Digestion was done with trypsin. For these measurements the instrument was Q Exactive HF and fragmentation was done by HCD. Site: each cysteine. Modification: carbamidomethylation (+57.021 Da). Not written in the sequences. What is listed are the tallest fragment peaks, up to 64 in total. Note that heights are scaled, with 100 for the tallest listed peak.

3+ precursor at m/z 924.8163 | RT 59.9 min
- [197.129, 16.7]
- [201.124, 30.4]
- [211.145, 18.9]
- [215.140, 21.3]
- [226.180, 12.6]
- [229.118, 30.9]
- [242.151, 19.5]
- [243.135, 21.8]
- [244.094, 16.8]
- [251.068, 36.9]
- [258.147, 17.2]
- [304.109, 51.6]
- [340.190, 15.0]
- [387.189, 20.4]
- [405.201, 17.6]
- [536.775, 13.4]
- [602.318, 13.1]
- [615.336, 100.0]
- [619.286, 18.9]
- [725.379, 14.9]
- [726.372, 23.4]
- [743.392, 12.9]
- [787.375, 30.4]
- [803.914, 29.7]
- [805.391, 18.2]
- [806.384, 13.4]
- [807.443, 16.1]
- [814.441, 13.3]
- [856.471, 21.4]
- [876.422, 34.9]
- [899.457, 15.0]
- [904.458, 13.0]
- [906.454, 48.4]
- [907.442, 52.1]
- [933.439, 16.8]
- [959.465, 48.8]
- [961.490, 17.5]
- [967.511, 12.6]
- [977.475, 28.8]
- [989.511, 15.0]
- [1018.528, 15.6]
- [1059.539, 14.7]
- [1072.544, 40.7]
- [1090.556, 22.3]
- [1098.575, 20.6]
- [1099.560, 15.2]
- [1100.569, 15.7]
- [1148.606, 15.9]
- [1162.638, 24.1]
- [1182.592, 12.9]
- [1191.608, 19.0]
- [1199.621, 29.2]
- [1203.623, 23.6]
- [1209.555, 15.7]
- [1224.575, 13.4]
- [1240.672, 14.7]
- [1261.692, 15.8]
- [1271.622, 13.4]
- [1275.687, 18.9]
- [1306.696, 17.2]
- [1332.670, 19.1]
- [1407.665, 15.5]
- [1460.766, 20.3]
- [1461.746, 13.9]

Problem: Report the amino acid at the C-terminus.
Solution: K, that is, lysine.

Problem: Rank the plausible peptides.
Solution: [-17.0265]-QQHLESVATLLEQLTNQLQPIEEK (prob. 99%)

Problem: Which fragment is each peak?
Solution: 615.336 y5, 959.465 b9-H2O, 1072.544 b10-H2O, 876.422 b8, 787.375 b7-H2O, 1199.621 y10, 977.475 b9, 1203.623 b11, 726.372 y6-NH3, 1090.556 b10, 243.135 internal LE, 856.471 y7, 215.140 internal TL, 1098.575 y9, 387.189 y3-H2O, 1460.766 b13, 242.151 internal QL, 1332.670 b12, 619.286 b5, 211.145 internal PI, 805.391 b7, 405.201 y3, 258.147 y2-H2O, 197.129 internal TL-H2O, 725.379 y6-H2O, 536.775 b10-H2O++, 602.318 b11++, 1182.592 y10-NH3, 743.392 y6, 967.511 y8-NH3

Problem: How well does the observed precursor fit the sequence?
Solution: That is an error of -2.5 ppm, since the calculated m/z is 924.8187.

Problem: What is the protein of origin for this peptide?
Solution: Dystonin (pdam_00009389, A0A3M6TLA7, Pocillopora damicornis), residues 8036 to 8059.

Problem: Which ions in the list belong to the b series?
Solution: b5, b7, b8, b9, b10, b11, b12 and b13.